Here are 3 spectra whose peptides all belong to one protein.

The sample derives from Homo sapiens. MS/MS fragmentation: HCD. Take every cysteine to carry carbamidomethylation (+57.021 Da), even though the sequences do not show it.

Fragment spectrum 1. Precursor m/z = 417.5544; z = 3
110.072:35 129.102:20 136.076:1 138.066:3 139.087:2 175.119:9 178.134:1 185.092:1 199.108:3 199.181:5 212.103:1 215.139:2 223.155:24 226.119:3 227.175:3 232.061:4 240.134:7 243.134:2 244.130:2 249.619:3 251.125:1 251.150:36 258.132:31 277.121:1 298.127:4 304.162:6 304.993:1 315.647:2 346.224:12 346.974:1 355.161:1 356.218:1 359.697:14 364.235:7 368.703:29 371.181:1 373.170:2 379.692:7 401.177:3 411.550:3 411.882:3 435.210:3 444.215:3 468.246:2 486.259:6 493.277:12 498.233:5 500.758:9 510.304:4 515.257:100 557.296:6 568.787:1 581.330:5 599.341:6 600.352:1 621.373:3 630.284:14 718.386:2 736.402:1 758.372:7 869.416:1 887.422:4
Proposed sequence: HLLEKDPNER
ID confidence: 99%
Peak assignments: y1 (175.119); y2 (304.162); y4 (515.257); y4^2+ (258.132); y5 (630.284); y5^2+ (315.647); y6 (758.372); y6^2+ (379.692); y7 (887.422); y7^2+ (444.215); y8^2+ (500.758); y9^2+ (557.296); b2 (251.150); b3 (364.235); b4 (493.277); b5 (621.373); b6 (736.402); b6^2+ (368.703); y3-NH3 (401.177); y4-NH3 (498.233); y4-NH3^2+ (249.619); y6-NH3^2+ (371.181); y7-H2O (869.416); y7-H2O^2+ (435.210); b3-H2O (346.224); b6-H2O (718.386); b6-H2O^2+ (359.697); a2 (223.155); parent-H2O^3+ (411.550); parent-NH3^3+ (411.882); int(LL-CO) (199.181); int(PN) (212.103); int(LE-CO) (215.139); int(LL) (227.175); int(LE) (243.134); int(KD) (244.130); int(EKD-H2O) (355.161); int(LLE) (356.218); int(EKD) (373.170); int(LEKD) (486.259); imm. H (110.072)

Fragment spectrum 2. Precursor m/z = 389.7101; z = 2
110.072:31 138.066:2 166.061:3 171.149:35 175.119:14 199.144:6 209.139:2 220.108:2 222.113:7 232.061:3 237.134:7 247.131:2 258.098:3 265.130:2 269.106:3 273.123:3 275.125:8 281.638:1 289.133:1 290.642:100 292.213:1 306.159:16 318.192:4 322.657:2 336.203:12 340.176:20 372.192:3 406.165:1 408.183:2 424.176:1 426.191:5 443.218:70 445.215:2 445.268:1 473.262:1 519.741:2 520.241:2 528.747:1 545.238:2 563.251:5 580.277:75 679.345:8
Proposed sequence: VVHHMR
ID confidence: 98%
Peak assignments: y1 (175.119); y2 (306.159); y3 (443.218); y4 (580.277); y4^2+ (290.642); y5 (679.345); y5^2+ (340.176); b2 (199.144); b3 (336.203); b4 (473.262); b4^2+ (237.134); y2-NH3 (289.133); y3-NH3 (426.191); y4-NH3 (563.251); b3-H2O (318.192); a2 (171.149); a4 (445.268); int(HH-CO) (247.131); int(HM) (269.106); int(HH) (275.125); int(HHM) (406.165); imm. H (110.072)

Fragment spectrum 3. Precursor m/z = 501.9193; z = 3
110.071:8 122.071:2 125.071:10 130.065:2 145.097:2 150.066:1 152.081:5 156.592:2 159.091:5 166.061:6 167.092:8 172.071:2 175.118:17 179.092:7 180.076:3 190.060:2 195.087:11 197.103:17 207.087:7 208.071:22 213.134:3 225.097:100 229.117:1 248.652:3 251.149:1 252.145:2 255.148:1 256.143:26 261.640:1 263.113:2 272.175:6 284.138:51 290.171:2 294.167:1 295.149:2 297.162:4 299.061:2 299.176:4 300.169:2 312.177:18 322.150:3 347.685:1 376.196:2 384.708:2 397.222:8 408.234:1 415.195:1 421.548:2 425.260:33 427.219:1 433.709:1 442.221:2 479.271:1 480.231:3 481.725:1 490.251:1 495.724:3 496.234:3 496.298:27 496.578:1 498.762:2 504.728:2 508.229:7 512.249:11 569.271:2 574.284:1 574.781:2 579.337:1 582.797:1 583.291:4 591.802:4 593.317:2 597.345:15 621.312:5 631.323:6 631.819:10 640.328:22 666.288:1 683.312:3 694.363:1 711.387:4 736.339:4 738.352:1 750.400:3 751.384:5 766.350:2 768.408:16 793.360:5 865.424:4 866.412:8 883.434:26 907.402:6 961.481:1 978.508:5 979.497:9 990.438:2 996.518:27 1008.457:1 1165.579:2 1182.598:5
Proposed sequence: SHPWIDGNTALHR
ID confidence: 99%
Peak assignments: y1 (175.118); y2 (312.177); y2^2+ (156.592); y3 (425.260); y3^2+ (213.134); y4 (496.298); y4^2+ (248.652); y5 (597.345); y5^2+ (299.176); y6 (711.387); y7 (768.408); y7^2+ (384.708); y8 (883.434); y8^2+ (442.221); y9 (996.518); y9^2+ (498.762); y10 (1182.598); y10^2+ (591.802); y11^2+ (640.328); y11^3+ (427.219); b2 (225.097); b3 (322.150); b4 (508.229); b5 (621.312); b6 (736.339); b7 (793.360); b8 (907.402); b9 (1008.457); b9^2+ (504.728); y2-H2O (294.167); y2-NH3 (295.149); y3-NH3 (408.234); y4-NH3 (479.271); y5-H2O (579.337); y5-H2O^2+ (290.171); y6-NH3 (694.363); y6-NH3^2+ (347.685); y7-H2O (750.400); y7-NH3 (751.384); y7-NH3^2+ (376.196); y8-H2O (865.424); y8-NH3 (866.412); y8-NH3^2+ (433.709); y9-H2O (978.508); y9-NH3 (979.497); y9-NH3^2+ (490.251); y10-NH3 (1165.579); y10-H2O^2+ (582.797); y10-NH3^2+ (583.291); y11-H2O^2+ (631.323); y11-NH3^2+ (631.819); b2-H2O (207.087); b9-H2O (990.438); b9-H2O^2+ (495.724); a2 (197.103); a4 (480.231); a5 (593.317); int(GN) (172.071); int(ID) (229.117); int(LH) (251.149); int(PW-CO) (256.143); int(WI-CO) (272.175); int(PW) (284.138); int(WI) (300.169); int(PWI) (397.222); int(WID) (415.195); int(PWID) (512.249); int(PWIDG) (569.271); int(PWIDGN) (683.312); imm. H (110.071); imm. W (159.091)

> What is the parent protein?
Calcium/calmodulin-dependent protein kinase type 1G (CAMK1G, Q96NX5).

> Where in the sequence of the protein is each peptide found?
HLLEKDPNER (256-265), SHPWIDGNTALHR (273-285), VVHHMR (313-318).

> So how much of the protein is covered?
6% of the protein: 29 of 476 residues.